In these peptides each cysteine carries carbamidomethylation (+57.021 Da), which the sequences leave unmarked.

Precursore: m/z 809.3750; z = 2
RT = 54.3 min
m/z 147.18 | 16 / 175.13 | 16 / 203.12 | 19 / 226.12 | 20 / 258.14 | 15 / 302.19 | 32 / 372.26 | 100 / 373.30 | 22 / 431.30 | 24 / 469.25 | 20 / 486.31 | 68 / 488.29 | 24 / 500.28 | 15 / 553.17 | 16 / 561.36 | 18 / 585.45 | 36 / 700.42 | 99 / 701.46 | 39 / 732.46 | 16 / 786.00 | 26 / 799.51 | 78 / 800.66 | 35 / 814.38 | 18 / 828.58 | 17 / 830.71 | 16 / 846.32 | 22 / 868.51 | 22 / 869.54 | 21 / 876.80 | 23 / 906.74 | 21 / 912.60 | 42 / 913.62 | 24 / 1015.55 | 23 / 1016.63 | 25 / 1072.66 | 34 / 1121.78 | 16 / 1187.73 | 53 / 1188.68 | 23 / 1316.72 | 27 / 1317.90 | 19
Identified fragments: 147.18 y1 +K; 372.26 y3 +PQ; 486.31 y4 +N; 585.45 y5 +V; 700.42 y6 +D; 799.51 y7 +V; 912.60 y8 +L; 1072.66 y9 +C; 1187.73 y10 +D; 1316.72 y11 +E; 203.12 b2 +SD; 302.19 b3 +V; 431.30 b4 +E; 258.14 y2-NH3; 469.25 y4-NH3; 1015.55 b9-H2O; 175.13 a2; 373.30 y3 isotope; 701.46 y6 isotope; 913.62 y8 isotope; 1188.68 y10 isotope; 1317.90 y11 isotope
Top hit: SDVEDCLVDVNPQK
Estimated confidence: 0.99
Bond coverage: 11 of 13
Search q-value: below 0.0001
Observed mass: 1616.735 Da

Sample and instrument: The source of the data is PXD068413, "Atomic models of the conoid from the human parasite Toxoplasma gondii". organism=Toxoplasma gondii. Digestion protease: trypsin. Mass spectrometer: Orbitrap Eclipse. Fragment tolerance: 0.5 m/z.